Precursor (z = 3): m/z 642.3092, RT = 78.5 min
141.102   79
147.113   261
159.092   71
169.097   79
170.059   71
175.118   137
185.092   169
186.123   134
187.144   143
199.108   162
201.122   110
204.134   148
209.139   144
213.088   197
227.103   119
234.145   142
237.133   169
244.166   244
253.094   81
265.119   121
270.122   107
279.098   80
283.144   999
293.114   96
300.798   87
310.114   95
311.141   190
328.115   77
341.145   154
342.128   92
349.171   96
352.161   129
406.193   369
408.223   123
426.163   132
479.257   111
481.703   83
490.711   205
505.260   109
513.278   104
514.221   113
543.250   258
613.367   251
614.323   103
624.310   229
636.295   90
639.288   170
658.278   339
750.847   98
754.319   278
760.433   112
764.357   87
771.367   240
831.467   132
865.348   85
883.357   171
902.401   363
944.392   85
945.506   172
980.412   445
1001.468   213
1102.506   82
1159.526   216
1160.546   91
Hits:
1) (cam)-LTNKVFANPEDC(cam)AGFGK (40%)
2) LTNK(cam)VFANPEDC(cam)AGFGK (30%)
3) anything else (30%)
The site of the modification is ambiguous.
Fragment assignments (top candidate): y1 147.11; y2-H2O 186.12; y2 204.13; a2 244.17; internal NPE 341.15; internal PED 342.13; y4 408.22; y5 479.26; y9-H2O^2 481.70; y9^2 490.71; b9-NH3^2 513.28; b5 613.37; y6 639.29; b13-NH3^2 750.85; y7 754.32; b6 760.43; b7 831.47; y8-H2O 865.35; y8 883.36; b8 945.51; y9 980.41

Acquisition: Sample origin: Rattus norvegicus. Recorded for this sample: strain: Sprague-Dawley; material: liver; treatment: none (standard diet alone); dose: 0 mg/kg body weight; medium: standard diet; time: 12 weeks. The peptides come from proteins digested with trypsin. Fragmentation was carried out by HCD, with Q Exactive as the instrument.